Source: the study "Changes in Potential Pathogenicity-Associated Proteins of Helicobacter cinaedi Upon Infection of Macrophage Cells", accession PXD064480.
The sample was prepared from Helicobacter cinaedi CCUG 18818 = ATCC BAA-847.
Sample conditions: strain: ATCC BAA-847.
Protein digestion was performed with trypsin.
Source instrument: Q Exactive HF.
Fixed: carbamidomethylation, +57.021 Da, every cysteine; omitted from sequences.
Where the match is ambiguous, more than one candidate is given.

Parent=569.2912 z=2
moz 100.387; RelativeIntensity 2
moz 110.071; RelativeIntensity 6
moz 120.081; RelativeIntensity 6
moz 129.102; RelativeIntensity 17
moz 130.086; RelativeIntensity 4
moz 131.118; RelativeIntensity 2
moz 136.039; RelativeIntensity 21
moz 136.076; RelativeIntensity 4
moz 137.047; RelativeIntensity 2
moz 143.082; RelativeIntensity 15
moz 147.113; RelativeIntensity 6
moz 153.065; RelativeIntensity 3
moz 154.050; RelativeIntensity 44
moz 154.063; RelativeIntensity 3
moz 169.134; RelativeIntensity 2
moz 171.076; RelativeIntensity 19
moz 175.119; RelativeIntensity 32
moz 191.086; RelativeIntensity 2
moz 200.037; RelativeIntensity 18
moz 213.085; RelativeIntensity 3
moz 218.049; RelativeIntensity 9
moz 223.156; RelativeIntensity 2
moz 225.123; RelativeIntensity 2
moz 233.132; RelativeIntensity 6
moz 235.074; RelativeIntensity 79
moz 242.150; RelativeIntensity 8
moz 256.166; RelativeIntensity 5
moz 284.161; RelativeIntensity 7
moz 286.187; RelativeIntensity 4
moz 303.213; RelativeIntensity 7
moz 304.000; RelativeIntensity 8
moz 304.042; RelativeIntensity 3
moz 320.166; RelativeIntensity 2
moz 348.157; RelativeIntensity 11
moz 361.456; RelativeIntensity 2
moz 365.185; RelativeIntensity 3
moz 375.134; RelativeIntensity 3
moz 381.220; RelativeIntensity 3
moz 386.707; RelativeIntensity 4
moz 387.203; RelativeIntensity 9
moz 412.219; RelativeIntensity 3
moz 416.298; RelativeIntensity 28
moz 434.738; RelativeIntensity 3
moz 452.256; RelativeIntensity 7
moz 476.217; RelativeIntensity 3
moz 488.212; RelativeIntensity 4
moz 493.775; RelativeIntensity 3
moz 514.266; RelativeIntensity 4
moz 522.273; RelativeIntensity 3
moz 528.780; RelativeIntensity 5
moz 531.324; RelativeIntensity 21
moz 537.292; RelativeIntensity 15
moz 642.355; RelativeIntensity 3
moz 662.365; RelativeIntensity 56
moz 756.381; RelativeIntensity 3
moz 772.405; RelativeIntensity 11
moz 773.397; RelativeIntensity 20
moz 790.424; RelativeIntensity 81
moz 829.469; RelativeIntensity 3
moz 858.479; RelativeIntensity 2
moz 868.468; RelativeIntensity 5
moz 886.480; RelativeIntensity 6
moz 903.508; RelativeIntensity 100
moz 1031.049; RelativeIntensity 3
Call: SM[Oxidation]IQMDIKR
Probability: 99%
Modifications: oxidation on M2
Formula: C46H84N14O15S2
Calculated monoisotopic mass: 1136.5682 Da
Share of listed intensity explained: 67%
Backbone bonds with an ion: 7 of 8
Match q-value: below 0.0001
Protein: Flagellin (flaA_1, A0AAI8MLL7)
Location: 110-118
Observed mass: 1136.568 Da
Peak identities:
moz 100.387; RelativeIntensity 2; label unassigned
moz 110.071; RelativeIntensity 6; label unassigned
moz 120.081; RelativeIntensity 6; label unassigned
moz 129.102; RelativeIntensity 17; label unassigned
moz 130.086; RelativeIntensity 4; label unassigned
moz 131.118; RelativeIntensity 2; label unassigned
moz 136.039; RelativeIntensity 21; label unassigned
moz 136.076; RelativeIntensity 4; label unassigned
moz 137.047; RelativeIntensity 2; label unassigned
moz 143.082; RelativeIntensity 15; label unassigned
moz 147.113; RelativeIntensity 6; label unassigned
moz 153.065; RelativeIntensity 3; label unassigned
moz 154.050; RelativeIntensity 44; label unassigned
moz 154.063; RelativeIntensity 3; label unassigned
moz 169.134; RelativeIntensity 2; label unassigned
moz 171.076; RelativeIntensity 19; label b(2)-CH4SO
moz 175.119; RelativeIntensity 32; label y(1)
moz 191.086; RelativeIntensity 2; label unassigned
moz 200.037; RelativeIntensity 18; label unassigned
moz 213.085; RelativeIntensity 3; label unassigned
moz 218.049; RelativeIntensity 9; label unassigned
moz 223.156; RelativeIntensity 2; label unassigned
moz 225.123; RelativeIntensity 2; label unassigned
moz 233.132; RelativeIntensity 6; label unassigned
moz 235.074; RelativeIntensity 79; label b(2)
moz 242.150; RelativeIntensity 8; label int. IQ
moz 256.166; RelativeIntensity 5; label unassigned
moz 284.161; RelativeIntensity 7; label b(3)-CH4SO
moz 286.187; RelativeIntensity 4; label y(2)-NH3
moz 303.213; RelativeIntensity 7; label y(2)
moz 304.000; RelativeIntensity 8; label unassigned
moz 304.042; RelativeIntensity 3; label unassigned
moz 320.166; RelativeIntensity 2; label a(3)
moz 348.157; RelativeIntensity 11; label b(3)
moz 361.456; RelativeIntensity 2; label unassigned
moz 365.185; RelativeIntensity 3; label unassigned
moz 375.134; RelativeIntensity 3; label int. QMD
moz 381.220; RelativeIntensity 3; label unassigned
moz 386.707; RelativeIntensity 4; label y(6)-H2O^2
moz 387.203; RelativeIntensity 9; label y(6)-NH3^2
moz 412.219; RelativeIntensity 3; label b(4)-CH4SO
moz 416.298; RelativeIntensity 28; label y(3)
moz 434.738; RelativeIntensity 3; label unassigned
moz 452.256; RelativeIntensity 7; label y(7)^2
moz 476.217; RelativeIntensity 3; label b(4)
moz 488.212; RelativeIntensity 4; label unassigned
moz 493.775; RelativeIntensity 3; label unassigned
moz 514.266; RelativeIntensity 4; label unassigned
moz 522.273; RelativeIntensity 3; label unassigned
moz 528.780; RelativeIntensity 5; label unassigned
moz 531.324; RelativeIntensity 21; label y(4)
moz 537.292; RelativeIntensity 15; label p-CH4SO^2
moz 642.355; RelativeIntensity 3; label unassigned
moz 662.365; RelativeIntensity 56; label y(5)
moz 756.381; RelativeIntensity 3; label unassigned
moz 772.405; RelativeIntensity 11; label unassigned
moz 773.397; RelativeIntensity 20; label y(6)-NH3
moz 790.424; RelativeIntensity 81; label y(6)
moz 829.469; RelativeIntensity 3; label unassigned
moz 858.479; RelativeIntensity 2; label unassigned
moz 868.468; RelativeIntensity 5; label unassigned
moz 886.480; RelativeIntensity 6; label y(7)-NH3
moz 903.508; RelativeIntensity 100; label y(7)
moz 1031.049; RelativeIntensity 3; label unassigned